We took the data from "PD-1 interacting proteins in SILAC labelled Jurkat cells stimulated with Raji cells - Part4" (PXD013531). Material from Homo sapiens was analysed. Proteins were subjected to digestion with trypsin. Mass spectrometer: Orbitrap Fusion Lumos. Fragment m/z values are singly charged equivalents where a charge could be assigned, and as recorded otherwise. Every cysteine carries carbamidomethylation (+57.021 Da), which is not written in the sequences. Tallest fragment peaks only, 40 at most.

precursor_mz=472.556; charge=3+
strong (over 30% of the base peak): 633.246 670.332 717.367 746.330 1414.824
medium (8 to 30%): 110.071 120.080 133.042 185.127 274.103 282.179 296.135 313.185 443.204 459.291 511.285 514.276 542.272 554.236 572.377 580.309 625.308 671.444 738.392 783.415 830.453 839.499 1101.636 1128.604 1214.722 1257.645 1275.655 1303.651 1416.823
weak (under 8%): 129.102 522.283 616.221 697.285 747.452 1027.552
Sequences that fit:
1) GTHFVQLCCQR(+10.01) [99%]
Elemental formula: C52[13C]6H92N16[15N]4O17S2 | Theoretical neutral mass: 1414.6473 Da | Precursor neutral mass: 1414.646 Da
Peak assignments: y4 (633.246) | y5 (746.330) | b6 (670.332) | b5 (542.272) | b4 (443.204) | a5 (514.276) | imm(C(cam)) (133.042) | b7 (783.415) | y1 (185.127) | imm(F) (120.080) | y2 (313.185) | imm(H) (110.071) | b3 (296.135) | y4-NH3 (616.221)